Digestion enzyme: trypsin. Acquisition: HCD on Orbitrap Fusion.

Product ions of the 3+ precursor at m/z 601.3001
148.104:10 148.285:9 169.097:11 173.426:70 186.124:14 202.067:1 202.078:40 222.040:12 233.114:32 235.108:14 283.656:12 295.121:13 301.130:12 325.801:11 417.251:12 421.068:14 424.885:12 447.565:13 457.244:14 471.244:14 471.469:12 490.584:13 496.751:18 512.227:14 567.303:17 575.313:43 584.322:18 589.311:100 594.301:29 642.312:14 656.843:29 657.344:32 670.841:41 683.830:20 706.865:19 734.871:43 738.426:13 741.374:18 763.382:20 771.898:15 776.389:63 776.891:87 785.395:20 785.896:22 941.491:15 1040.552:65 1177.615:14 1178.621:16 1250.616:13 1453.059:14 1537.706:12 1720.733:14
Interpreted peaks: 233.114 (y2 +VD); 186.124 (b2 +GK); 457.244 (b5 +AEA); 594.301 (b6 +H); 741.374 (b7 +F); 941.491 (b9 +SL); 471.244 (b9²⁺); 1040.552 (b10 +V); 1177.615 (b11 +H); 589.311 (b11²⁺); 670.841 (b12²⁺ +Y); 734.871 (b14²⁺ +AG); 785.395 (b15²⁺ +T); 169.097 (b2-NH3); 776.389 (b15-H2O²⁺); 235.108 (internal-FS); 301.130 (internal-HY); 776.891 (b15-H2O²⁺ iso1); 785.896 (b15²⁺ iso1); 1178.621 (b11 iso1)
Peptide call: GKAEAHFSLVHYAGTVD (0.99)
Elemental formula: C81H120N22O25
Calculated mass: 1800.8795 Da
Share of listed intensity explained: 53%
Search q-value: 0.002
Precursor neutral mass: 1800.878 Da
Peptide ends: one end was not made by the enzyme